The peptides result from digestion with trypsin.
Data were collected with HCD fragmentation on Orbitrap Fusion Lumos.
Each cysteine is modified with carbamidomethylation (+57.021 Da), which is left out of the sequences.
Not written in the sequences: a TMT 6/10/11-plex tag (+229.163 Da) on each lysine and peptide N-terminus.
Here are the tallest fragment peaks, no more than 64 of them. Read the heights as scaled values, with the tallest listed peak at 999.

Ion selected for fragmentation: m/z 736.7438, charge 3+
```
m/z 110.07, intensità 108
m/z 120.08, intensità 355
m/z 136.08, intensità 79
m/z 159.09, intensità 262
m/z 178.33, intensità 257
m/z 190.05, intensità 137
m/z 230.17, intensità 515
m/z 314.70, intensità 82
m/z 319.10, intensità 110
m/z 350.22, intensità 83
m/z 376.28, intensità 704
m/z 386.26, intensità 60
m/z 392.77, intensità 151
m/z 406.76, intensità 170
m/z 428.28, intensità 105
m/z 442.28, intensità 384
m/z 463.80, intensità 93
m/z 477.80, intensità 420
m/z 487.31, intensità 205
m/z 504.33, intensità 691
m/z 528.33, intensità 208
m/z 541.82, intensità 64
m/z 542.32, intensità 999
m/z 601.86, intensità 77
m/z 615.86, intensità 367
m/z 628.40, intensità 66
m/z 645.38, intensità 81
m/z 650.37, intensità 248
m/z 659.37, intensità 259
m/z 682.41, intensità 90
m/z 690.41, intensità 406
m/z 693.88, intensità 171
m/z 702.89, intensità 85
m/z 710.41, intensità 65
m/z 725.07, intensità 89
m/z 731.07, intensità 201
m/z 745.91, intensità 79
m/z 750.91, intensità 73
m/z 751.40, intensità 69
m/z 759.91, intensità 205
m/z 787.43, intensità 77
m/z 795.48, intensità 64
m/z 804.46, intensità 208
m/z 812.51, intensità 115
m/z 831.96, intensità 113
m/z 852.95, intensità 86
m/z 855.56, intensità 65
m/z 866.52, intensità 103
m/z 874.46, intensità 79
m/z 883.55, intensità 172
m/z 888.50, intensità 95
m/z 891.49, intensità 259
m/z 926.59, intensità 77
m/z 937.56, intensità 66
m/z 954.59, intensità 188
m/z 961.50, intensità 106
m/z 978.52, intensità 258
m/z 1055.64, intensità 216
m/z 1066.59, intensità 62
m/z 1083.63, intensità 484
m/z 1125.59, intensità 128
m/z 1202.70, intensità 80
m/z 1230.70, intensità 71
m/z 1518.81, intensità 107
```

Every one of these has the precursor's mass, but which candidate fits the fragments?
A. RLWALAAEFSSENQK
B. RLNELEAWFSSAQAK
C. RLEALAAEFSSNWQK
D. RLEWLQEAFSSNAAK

C fits best.

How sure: 99%
Explained peaks:
- 120.08: F immonium
- 159.09: W immonium
- 230.17: cleaved tag
- 314.70: b3^2
- 350.22: b4^2
- 376.28: y1
- 406.76: b5^2
- 442.28: b6^2
- 477.80: b7^2
- 487.31: y2-NH3
- 504.33: y2
- 542.32: b8^2
- 615.86: b9^2
- 628.40: b3
- 650.37: b10-H2O^2
- 659.37: b10^2
- 682.41: b4-NH3
- 690.41: y3
- 693.88: b11-H2O^2
- 702.89: b11^2
- 731.07: precursor-NH3^3
- 750.91: b12-H2O^2
- 751.40: b12-NH3^2
- 759.91: b12^2
- 787.43: y4-NH3
- 804.46: y4
- 812.51: b5
- 852.95: b13^2
- 855.56: a6
- 866.52: b6-NH3
- 874.46: y5-NH3
- 883.55: b6
- 891.49: y5
- 937.56: b7-NH3
- 954.59: b7
- 961.50: y6-NH3
- 978.52: y6
- 1055.64: a8
- 1083.63: b8
- 1125.59: y7
- 1230.70: b9
- 1518.81: b12